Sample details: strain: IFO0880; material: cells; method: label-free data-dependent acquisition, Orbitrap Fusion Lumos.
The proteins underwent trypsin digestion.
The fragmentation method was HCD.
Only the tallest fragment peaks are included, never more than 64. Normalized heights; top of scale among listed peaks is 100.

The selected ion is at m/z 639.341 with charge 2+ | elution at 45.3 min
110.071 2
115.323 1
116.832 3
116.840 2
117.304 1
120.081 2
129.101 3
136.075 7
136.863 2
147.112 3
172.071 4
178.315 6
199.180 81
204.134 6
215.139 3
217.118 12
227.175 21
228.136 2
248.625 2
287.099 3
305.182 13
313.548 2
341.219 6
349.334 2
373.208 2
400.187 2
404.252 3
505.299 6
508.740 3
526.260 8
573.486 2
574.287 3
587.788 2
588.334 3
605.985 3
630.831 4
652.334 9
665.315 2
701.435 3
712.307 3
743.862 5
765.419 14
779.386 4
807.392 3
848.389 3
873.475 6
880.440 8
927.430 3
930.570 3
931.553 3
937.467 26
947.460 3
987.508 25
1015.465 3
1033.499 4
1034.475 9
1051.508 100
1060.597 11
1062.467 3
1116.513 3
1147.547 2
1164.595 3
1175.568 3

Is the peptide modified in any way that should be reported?
Yes; oxidation on M7.

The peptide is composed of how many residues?
It has 12 residues.

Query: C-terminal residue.
K, lysine.

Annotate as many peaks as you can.
y1 = 147.112, y2 = 204.134, y3 = 305.182, y4 = 404.252, y5 = 505.299, y6 = 652.334, y7 = 765.419, y8 = 880.440, y9 = 937.467, y10 = 1051.508, y10 2+ = 526.260, y11 = 1164.595, b2 = 227.175, b3 = 341.219, y1-H2O = 129.101, y6-CH4SO = 588.334, y10-CH4SO = 987.508, y10-H2O = 1033.499, y10-NH3 = 1034.475, y11-NH3 2+ = 574.287, a2 = 199.180, prec-NH3 2+ = 630.831, NG internal = 172.071, IN internal = 228.136, NGD internal = 287.099

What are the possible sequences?
LINGDIM(ox)TVTGK
Conf.: 0.99
Competing matches: none close